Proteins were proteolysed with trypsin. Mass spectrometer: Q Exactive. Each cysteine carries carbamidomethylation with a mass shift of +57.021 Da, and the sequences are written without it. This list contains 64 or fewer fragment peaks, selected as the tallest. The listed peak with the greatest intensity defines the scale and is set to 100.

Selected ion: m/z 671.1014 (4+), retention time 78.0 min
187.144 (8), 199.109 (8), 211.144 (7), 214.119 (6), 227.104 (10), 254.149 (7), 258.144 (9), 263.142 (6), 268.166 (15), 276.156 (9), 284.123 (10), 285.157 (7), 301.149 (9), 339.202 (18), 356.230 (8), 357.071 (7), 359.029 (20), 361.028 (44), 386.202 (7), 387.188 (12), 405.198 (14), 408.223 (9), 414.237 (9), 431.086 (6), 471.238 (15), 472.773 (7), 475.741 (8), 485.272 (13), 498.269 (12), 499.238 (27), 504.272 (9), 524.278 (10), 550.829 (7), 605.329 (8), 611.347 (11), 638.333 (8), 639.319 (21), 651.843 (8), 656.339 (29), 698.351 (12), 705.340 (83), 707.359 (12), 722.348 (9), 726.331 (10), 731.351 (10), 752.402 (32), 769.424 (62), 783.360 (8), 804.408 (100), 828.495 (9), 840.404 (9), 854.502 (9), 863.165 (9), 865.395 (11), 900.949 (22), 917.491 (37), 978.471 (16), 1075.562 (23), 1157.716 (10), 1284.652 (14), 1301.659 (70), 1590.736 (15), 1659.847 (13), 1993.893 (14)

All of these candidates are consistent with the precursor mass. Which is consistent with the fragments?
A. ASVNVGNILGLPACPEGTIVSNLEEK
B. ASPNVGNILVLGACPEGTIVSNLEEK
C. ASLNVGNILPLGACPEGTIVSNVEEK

C. Series b and y, matched ions: 3 for A, 2 for B and 13 for C.

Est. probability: 99%
Annotated peaks:
mz,ion
804.408,y7
705.340,y6
1301.659,y12
769.424,b8
917.491,y8
752.402,b8-NH3
656.339,b7
1075.562,y10
639.319,b7-NH3
339.202,internal PLGA
268.166,internal PLG
1284.652,y12-NH3
405.198,y3
485.272,b5
387.188,y3-H2O
227.104,internal PE
284.123,internal PEG
731.351,y13^2
524.278,b6-H2O
414.237,internal SLNV
258.144,y2-H2O
722.348,y13-H2O^2
301.149,y5-NH3^2
276.156,y2
504.272,y4
638.333,b7-H2O
199.109,internal PE-CO
285.157,internal GNI
254.149,b3-H2O
386.202,b4
211.144,internal LP
214.119,internal NV